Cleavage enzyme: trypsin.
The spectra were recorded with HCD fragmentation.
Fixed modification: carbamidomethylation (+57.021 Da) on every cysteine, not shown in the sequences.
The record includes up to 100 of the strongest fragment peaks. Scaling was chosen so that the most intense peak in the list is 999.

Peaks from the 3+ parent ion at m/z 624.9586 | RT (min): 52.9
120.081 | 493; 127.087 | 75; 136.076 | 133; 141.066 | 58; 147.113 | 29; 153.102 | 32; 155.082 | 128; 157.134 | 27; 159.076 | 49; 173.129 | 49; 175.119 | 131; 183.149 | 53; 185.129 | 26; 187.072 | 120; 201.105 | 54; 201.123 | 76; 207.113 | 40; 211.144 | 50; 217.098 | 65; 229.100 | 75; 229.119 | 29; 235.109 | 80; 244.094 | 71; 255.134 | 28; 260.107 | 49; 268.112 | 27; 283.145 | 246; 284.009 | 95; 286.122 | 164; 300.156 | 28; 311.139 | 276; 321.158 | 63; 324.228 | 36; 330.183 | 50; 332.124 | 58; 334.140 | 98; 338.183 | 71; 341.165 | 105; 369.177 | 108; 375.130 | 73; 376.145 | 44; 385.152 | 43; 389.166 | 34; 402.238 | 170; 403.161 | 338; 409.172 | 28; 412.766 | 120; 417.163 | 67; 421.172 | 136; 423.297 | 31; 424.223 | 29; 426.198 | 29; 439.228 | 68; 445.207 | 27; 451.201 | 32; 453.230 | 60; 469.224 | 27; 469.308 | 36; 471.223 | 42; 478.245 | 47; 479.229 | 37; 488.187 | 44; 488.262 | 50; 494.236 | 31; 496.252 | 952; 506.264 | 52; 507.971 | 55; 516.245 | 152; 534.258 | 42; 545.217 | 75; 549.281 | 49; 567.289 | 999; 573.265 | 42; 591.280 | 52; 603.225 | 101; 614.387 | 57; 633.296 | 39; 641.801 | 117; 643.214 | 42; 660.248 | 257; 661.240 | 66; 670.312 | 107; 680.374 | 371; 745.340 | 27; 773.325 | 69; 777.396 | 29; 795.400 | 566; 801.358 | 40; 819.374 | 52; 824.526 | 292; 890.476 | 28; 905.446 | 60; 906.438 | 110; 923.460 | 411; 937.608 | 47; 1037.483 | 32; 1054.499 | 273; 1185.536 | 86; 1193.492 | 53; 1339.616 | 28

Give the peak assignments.
| m/z | ion |
|---|---|
| 175.119 | y1 |
| 338.183 | y2 |
| 439.228 | y3 |
| 496.252 | y4 |
| 567.289 | y5 |
| 680.374 | y6 |
| 795.400 | y7 |
| 923.460 | y8 |
| 1054.499 | y9 |
| 1185.536 | y10 |
| 641.801 | y11(2+) |
| 1339.616 | y12 |
| 670.312 | y12(2+) |
| 187.072 | b2 |
| 334.140 | b3 |
| 421.172 | b4 |
| 534.258 | b5 |
| 591.280 | b6 |
| 819.374 | b8 |
| 1193.492 | b11 |
| 321.158 | y2-17 |
| 478.245 | y4-18 |
| 479.229 | y4-17 |
| 549.281 | y5-18 |
| 777.396 | y7-18 |
| 905.446 | y8-18 |
| 906.438 | y8-17 |
| 453.230 | y8-18(2+) |
| 1037.483 | y9-17 |
| 403.161 | b4-18 |
| 516.245 | b5-18 |
| 573.265 | b6-18 |
| 801.358 | b8-18 |
| 159.076 | a2 |
| 506.264 | a5 |
| 127.087 | internal GP-28 |
| 155.082 | internal GP |
| 157.134 | internal LA-28 |
| 173.129 | internal SI-28 |
| 185.129 | internal LA |
| 201.105 | internal PM-28 |
| 201.123 | internal SI |
| 207.113 | internal FS-28 |
| 217.098 | internal FS-18 |
| 229.100 | internal PM |
| 229.119 | internal DL |
| 235.109 | internal FS |
| 244.094 | internal QD |
| 260.107 | internal MQ |
| 286.122 | internal GPM |
| 300.156 | internal DLA |
| 417.163 | internal GPMM |
| 603.225 | internal PMMQD |
| 120.081 | F immonium |
| 136.076 | Y immonium |

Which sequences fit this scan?
AN[Deamidated]FSIGPMMQDLAGTYR (confidence 99%)